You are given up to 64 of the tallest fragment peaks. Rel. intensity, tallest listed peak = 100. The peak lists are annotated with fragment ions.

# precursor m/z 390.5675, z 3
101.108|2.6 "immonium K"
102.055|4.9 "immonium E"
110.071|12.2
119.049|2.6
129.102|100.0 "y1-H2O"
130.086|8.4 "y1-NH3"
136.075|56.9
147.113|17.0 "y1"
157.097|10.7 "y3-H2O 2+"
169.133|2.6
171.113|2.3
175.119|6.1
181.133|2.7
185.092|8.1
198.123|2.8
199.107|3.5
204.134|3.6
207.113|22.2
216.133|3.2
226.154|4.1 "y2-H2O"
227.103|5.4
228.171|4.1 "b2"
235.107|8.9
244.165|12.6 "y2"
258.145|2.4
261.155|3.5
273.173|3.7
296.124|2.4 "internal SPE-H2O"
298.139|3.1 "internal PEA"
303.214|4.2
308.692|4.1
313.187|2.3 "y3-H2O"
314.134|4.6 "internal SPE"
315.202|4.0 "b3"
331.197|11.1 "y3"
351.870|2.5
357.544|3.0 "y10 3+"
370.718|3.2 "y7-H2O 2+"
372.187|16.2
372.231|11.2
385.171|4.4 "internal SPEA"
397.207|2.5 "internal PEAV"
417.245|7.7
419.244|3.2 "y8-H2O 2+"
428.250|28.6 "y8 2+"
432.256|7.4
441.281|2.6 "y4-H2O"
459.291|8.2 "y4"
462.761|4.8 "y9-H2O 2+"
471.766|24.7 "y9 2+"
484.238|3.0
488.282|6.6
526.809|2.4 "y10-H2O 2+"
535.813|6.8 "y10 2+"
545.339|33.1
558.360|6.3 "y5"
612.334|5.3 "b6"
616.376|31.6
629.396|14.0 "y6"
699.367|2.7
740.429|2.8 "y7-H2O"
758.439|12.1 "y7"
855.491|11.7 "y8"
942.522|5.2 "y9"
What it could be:
- VKSPEAVKSPK: 0.99
Modifications: none
Molecular formula: C52H92N14O16
Error: -0.8 ppm
Explained intensity: 55%
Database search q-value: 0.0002
Species: Homo sapiens
Precursor neutral mass: 1168.681 Da
Order not fixed by the main ion series: none

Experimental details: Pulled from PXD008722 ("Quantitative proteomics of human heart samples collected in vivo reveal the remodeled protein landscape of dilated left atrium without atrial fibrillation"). This sample is of Homo sapiens origin. Conditions of this sample: material: right atrium biopsy; clinical group: mitral valve regurgitation; fraction: 8. Digestion was done with trypsin. Spectra were recorded on Q Exactive using HCD fragmentation.